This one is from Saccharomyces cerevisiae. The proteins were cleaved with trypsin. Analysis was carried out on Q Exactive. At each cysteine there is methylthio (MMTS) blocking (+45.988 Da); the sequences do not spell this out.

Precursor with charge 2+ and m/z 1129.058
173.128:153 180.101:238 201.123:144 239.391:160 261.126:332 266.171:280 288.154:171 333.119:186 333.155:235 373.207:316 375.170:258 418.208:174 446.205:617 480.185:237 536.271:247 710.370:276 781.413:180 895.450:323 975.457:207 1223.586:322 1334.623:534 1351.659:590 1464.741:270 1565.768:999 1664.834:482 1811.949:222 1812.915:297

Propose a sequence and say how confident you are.
LM[+15.9949]NAFVTIQNDVNAFIDSTK
Est. probability: 99%

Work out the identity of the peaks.
ion	m/z
internal VT-CO	173.13
internal VT	201.12
b2	261.13
internal NAF	333.16
b3	375.17
a4	418.21
b4	446.21
y6	710.37
y7	781.41
y8	895.45
y11	1223.59
y12-NH3	1334.62
y12	1351.66
y13	1464.74
y14	1565.77
y15	1664.83
y16	1811.95

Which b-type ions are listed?
b2, b3 and b4.